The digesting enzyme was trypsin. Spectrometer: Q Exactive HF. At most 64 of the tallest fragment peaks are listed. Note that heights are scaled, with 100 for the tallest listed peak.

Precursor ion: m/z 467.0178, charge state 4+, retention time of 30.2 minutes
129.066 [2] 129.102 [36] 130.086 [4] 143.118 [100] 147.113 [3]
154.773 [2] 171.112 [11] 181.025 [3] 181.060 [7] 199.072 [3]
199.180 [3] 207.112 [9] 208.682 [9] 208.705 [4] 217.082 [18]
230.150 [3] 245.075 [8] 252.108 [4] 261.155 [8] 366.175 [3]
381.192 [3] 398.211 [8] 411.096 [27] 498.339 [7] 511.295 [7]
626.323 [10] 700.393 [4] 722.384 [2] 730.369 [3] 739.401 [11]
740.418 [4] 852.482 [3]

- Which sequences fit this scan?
  GLDEQTKKLILDLHNK
Probability correct: 0.99
Other possibilities: none close

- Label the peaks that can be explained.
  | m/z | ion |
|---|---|
| 143.118 | a2 |
| 129.102 | y1-H2O |
| 217.082 | int DE-CO |
| 171.112 | b2 |
| 739.401 | y6 |
| 626.323 | y5 |
| 245.075 | int DE |
| 261.155 | y2 |
| 398.211 | y3 |
| 511.295 | y4 |
| 130.086 | y1-NH3 |
| 252.108 | int HN |
| 852.482 | y7 |
| 366.175 | int DLH |
| 230.150 | int TK |
| 147.113 | y1 |
| 381.192 | y3-NH3 |
| 722.384 | y6-NH3 |

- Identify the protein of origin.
  Cysteine-rich venom protein (A0A646QI21, Hemiscolopendra marginata), residues 30 to 45; number of other genes with the same peptide: 5.

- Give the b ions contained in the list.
  b2.

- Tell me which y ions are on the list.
  y1, y2, y3, y4, y5, y6 and y7.

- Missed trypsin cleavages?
  Missed after K7 and K8; count 2.